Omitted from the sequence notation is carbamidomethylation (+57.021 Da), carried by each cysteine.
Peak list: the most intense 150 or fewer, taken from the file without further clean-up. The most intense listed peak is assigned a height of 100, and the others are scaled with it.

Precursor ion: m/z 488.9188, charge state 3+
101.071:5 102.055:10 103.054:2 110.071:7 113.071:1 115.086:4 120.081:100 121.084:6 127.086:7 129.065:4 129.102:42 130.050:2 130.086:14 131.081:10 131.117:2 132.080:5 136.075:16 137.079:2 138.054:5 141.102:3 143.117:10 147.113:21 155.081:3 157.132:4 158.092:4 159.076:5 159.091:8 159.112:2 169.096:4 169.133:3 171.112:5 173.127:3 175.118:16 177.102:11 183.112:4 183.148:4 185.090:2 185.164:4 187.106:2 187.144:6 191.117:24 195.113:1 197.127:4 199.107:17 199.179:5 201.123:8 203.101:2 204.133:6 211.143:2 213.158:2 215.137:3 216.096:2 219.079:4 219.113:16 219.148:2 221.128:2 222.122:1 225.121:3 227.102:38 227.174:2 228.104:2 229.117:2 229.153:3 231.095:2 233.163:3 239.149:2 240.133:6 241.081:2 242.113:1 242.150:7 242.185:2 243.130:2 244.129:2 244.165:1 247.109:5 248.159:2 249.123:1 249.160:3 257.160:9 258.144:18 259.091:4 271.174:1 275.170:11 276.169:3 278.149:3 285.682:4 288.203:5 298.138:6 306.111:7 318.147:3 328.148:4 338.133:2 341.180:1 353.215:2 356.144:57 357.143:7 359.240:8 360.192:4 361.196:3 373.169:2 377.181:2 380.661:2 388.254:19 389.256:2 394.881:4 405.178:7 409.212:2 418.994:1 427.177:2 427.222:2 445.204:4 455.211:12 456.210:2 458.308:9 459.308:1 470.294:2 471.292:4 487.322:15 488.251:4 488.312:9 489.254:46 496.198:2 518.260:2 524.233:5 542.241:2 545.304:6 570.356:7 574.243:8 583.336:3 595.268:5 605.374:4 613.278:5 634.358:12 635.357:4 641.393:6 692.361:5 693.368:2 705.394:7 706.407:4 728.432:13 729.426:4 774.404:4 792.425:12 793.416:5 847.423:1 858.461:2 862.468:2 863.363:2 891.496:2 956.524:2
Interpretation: FAPEEVSAM(ox)VLQK
Reliability: 0.99
Next best: none close
Molecular formula: C65H105N15O21S | Mass error: +1.1 ppm | Explained intensity: 48% | Bonds covered: 10 of 12 | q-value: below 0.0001 | From protein: ER luminal binding protein (BiP, B7FUB7) | Taxon: Phaeodactylum tricornutum | Order taken from the database: F1-A2, P3-E4
Fragment annotation: 101.071 -> Imm-Q, 102.055 -> Imm-E, 120.081 -> Imm-F, 121.084 -> Imm-F M+1, 129.102 -> y1-H2O, 130.086 -> y1-NH3, 147.113 -> y1, 191.117 -> a2, 219.113 -> b2, 244.165 -> y4 2+, 257.160 -> y2-H2O, 258.144 -> y2-NH3, 275.170 -> y2, 298.138 -> int APE, 306.111 -> int SAM(ox), 318.147 -> int AM(ox)V, 338.133 -> int PEE-H2O, 356.144 -> int PEE, 360.192 -> int M(ox)VL, 388.254 -> y3, 389.256 -> y3 M+1, 405.178 -> int VSAM(ox), 445.204 -> b4, 455.211 -> int PEEV, 456.210 -> int PEEV M+1, 470.294 -> y4-NH3, 488.251 -> int M(ox)VLQ, 542.241 -> int PEEVS, 570.356 -> y5-CH4SO, 574.243 -> b5, 613.278 -> int PEEVSA, 634.358 -> y5, 635.357 -> y5 M+1, 641.393 -> y6-CH4SO, 705.394 -> y6, 728.432 -> y7-CH4SO, 792.425 -> y7, 891.496 -> y8

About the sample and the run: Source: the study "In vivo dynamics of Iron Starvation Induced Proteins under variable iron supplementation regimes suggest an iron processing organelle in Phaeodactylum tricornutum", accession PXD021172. The origin of the sample is Phaeodactylum tricornutum. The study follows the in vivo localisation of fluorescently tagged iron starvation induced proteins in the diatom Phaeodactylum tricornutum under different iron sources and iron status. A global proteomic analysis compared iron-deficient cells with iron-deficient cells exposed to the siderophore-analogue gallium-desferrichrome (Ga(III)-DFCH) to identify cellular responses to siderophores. The proteins were cleaved with trypsin. Spectra were acquired on Q Exactive Plus.